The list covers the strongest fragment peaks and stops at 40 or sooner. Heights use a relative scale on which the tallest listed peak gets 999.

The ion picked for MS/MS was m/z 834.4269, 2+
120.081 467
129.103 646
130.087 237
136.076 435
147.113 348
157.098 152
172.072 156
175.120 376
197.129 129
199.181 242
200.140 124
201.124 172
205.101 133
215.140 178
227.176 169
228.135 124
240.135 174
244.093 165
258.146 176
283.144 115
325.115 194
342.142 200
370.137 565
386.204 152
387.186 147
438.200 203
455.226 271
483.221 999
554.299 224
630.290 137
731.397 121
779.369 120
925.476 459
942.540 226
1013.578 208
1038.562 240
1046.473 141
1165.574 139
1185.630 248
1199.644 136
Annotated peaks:
147.113 y1
731.397 y6
925.476 y8
1038.562 y9
1185.630 y10
370.137 b4
483.221 b5
630.290 b6
1165.574 b11
129.103 y1-H2O
130.087 y1-NH3
258.146 y2-H2O
386.204 y3-H2O
387.186 y3-NH3
342.142 a4
455.226 a5
172.072 internal GN
200.140 internal NI-CO
228.135 internal NI
120.081 imm. F
ID: [-17.0265]-QSGNIFLGHDLVQEK, 99%
Modifications: cyclisation to pyroglutamate on the N-terminus
Formula: C74H114N20O24
Calculated mass: 1666.8315 Da
Mass error: +4.7 ppm
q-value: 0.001
Residues the ladder does not order: Q1-N4, G8-H9, D10-L11, V12-E14

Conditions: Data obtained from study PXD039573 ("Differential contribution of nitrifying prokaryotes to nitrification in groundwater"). Sample details: material: groundwater filter biomass (0.2 µm); setting: karstic carbonate rock aquifer groundwater; extract: phenol-chloroform protein extract, in-gel tryptic digest. The peptides result from digestion with trypsin. Instrument used: Q Exactive HF. Fragmentation used: HCD.